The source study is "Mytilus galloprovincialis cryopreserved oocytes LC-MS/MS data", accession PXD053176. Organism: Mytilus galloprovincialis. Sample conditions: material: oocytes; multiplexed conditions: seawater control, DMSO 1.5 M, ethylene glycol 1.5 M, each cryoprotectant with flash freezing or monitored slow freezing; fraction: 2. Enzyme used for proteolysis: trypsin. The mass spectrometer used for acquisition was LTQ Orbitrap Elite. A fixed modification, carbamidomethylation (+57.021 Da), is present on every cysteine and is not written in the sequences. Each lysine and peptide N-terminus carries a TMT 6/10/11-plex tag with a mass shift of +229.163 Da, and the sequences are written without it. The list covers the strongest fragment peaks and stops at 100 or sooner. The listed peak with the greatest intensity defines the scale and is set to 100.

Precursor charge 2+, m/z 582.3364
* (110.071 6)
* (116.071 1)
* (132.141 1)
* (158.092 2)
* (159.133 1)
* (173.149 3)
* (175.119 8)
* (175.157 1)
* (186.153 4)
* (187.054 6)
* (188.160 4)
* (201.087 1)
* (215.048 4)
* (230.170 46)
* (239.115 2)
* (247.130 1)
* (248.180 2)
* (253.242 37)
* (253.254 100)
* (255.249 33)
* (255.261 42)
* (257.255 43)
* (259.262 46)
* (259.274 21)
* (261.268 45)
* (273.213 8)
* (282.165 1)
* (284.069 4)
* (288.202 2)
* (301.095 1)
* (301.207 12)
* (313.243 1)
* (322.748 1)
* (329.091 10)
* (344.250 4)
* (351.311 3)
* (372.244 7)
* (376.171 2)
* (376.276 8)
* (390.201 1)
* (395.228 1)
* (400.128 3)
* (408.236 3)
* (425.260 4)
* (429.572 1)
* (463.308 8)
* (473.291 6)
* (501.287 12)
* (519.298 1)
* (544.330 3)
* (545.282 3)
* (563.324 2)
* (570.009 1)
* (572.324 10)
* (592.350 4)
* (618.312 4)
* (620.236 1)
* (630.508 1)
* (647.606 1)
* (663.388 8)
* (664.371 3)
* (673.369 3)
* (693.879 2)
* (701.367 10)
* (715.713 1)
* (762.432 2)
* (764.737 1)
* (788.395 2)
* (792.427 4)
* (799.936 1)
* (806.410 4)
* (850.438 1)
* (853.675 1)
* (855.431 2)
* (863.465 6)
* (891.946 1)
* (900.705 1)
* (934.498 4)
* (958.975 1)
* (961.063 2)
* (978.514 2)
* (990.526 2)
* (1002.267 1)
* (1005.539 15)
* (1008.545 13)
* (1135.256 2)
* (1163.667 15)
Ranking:
* AAEAESK (confidence 0.99)
Mods: only the fixed ones; Theoretical neutral mass: 1162.6599 Da; Matched intensity: 25%; Backbone bonds with an ion: 6 of 6; Protein match: Metastasis-associated protein MTA (MGAL_10B092860, A0A8B6DSR0); Neutral mass: 1162.658 Da; Order not shown by the fragments: none
Fragment ions: 230.170 (intact tag); 273.213 (a1); 301.207 (b1); 344.250 (a2); 372.244 (b2); 376.276 (y1); 463.308 (y2); 473.291 (a3); 501.287 (b3); 544.330 (a4); 572.324 (b4); 592.350 (y3); 663.388 (y4); 673.369 (a5); 701.367 (b5); 788.395 (b6); 792.427 (y5); 863.465 (y6); 1163.667 (precursor)